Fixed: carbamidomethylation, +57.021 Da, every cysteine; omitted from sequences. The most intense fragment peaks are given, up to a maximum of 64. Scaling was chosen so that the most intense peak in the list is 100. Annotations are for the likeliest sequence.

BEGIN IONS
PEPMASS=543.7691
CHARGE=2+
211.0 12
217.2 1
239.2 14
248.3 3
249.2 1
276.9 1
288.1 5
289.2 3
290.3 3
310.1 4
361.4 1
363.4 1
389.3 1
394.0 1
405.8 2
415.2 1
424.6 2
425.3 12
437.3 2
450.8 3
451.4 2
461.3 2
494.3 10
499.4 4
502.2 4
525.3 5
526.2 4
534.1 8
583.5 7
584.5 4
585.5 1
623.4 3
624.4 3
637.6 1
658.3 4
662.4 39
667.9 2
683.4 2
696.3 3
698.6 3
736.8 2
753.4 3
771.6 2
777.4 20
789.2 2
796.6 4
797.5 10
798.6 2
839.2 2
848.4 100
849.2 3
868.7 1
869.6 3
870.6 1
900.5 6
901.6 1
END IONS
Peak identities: 848.4 -> y8+ | 662.4 -> y6+ | 777.4 -> y7+ | 239.2 -> b2+ | 211.0 -> a2+ | 425.3 -> b4+ | 494.3 -> a5+ | 310.1 -> b3+ | 248.3 -> y2+ | 839.2 -> b8+
ID: (+26.02)-VLADPSDDTK 60%

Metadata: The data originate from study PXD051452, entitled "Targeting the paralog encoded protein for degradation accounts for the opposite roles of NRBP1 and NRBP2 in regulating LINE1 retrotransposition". The sample was sourced from Homo sapiens. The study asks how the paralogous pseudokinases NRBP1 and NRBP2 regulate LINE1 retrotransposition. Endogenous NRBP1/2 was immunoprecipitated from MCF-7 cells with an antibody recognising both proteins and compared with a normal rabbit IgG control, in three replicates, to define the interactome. CHAPS lysis, anti-NRBP1/2 or IgG immunoprecipitation on Protein G Dynabeads, 4–12% Bis-Tris gel, in-gel trypsin digestion; nanoLC C18 on LTQ Orbitrap XL (TOP5) or Orbitrap Elite (TOP25), data-dependent acquisition. Sample details: strain: MCF-7; material: cells; extract: immunoprecipitate, in-gel trypsin digest. Digested with trypsin. MS2 resolution: low (0.5 m/z tolerance).